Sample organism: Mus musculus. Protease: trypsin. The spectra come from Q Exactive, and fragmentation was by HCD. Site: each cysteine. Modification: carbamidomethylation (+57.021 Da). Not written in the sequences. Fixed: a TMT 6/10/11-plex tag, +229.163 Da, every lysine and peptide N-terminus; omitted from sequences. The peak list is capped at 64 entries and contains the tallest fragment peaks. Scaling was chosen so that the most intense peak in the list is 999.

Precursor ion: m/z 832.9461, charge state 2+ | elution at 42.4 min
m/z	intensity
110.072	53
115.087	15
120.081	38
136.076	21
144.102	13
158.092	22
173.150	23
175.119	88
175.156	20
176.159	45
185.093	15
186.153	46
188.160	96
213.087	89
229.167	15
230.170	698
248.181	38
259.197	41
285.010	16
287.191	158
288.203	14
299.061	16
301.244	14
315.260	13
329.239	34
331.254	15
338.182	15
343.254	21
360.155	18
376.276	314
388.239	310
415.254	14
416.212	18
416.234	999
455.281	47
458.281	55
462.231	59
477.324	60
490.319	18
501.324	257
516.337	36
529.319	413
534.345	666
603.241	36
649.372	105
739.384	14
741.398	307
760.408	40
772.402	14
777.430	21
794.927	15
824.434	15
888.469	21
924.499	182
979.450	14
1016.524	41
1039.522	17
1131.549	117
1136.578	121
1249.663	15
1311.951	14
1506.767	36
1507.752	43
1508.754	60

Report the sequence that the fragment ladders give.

Precursor: m/z 832.9461; charge: 2+; neutral mass: 1663.878 Da.

y series from the C-terminal end, starting value H2O + H+ (19.018):
y1 376.276: +357.258 = K(+229.16)
y2 477.324: +101.048 = T
y3 534.345: +57.021 = G
y4 649.372: +115.027 = D
y5 777.430: +128.058 = Q
y6 924.499: +147.069 = F
y7 1039.522: +115.023 = D
y8 1136.578: +97.056 = P
y9 1249.663: +113.085 = L/I
The whole peptide (MH+) lies 415.22 above the last y ion, matching a gap that could be A + D, or E + G, after taking off the terminal +229.16

b series, N-terminal end first, starting from the mass of a proton (1.007):
b1 287.191: +286.184 = G with the terminal +229.16
b2 416.234: +129.043 = E
b3 529.319: +113.085 = L/I
b5 741.398: +212.079 = a gap that could be D + P
b6 888.469: +147.071 = F
b7 1016.524: +128.055 = Q
b8 1131.549: +115.025 = D
Subtracting water and the last b ion from MH+: 515.33 = a gap of unknown composition

The spectrum is assigned to GELPDFQDGTK, calculated mass 1663.882 Da. Caveat: nothing in these steps tells L from I.

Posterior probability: 0.99
Annotation:
* 376.276 = y1+
* 477.324 = y2+
* 534.345 = y3+
* 649.372 = y4+
* 777.430 = y5+
* 924.499 = y6+
* 1039.522 = y7+
* 1136.578 = y8+
* 1249.663 = y9+
* 287.191 = b1+
* 416.234 = b2+
* 529.319 = b3+
* 741.398 = b5+
* 888.469 = b6+
* 1016.524 = b7+
* 1131.549 = b8+
* 516.337 = y3-H2O+
* 760.408 = y5-NH3+
* 259.197 = a1+
* 388.239 = a2+
* 501.324 = a3+
* 824.434 = parent-NH3++
* 185.093 = PD-CO internal
* 213.087 = PD internal
* 360.155 = PDF internal
* 603.241 = PDFQD internal
* 120.081 = imm(F)
* 230.170 = cleaved tag